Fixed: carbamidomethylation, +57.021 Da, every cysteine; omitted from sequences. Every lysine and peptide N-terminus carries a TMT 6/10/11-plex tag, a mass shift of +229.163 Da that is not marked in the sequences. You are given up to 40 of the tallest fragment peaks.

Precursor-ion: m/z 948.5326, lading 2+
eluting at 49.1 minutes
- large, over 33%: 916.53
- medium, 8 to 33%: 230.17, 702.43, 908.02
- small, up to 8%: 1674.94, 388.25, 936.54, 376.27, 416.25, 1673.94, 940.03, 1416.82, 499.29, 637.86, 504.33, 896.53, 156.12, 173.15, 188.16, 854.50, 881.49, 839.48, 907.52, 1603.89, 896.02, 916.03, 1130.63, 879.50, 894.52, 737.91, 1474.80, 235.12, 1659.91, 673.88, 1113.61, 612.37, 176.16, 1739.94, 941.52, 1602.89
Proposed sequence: WM[Oxidation]LAGRPHPTQK
Match confidence: secure
Modifications: oxidation on M2
Formula: C80[13C]8H140N22[15N]2O20S
Theoretical neutral mass: 1895.0606 Da
Precursor mass error: -5.2 ppm
Intensity explained: 74%
Bonds covered: 6 of 11
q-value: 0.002
Taxon: Mus musculus
Order not shown by the fragments: M2-R6, P9-T10
Assigned peaks: {"230.17": "intact tag", "376.27": "y1", "388.25": "a1", "416.25": "b1", "499.29": "b2-CH4SO", "504.33": "y2", "612.37": "b3-CH4SO", "702.43": "y4", "839.48": "y5", "896.53": "b6-CH4SO", "916.53": "p-CH4SO^2", "936.54": "y6", "940.03": "p-NH3^2", "1130.63": "b8-CH4SO", "1416.82": "y11-CH4SO"}

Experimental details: The sample material stems from Mus musculus. Protease for the digest: trypsin. Tandem mass spectra were obtained on Q Exactive Plus by means of HCD fragmentation.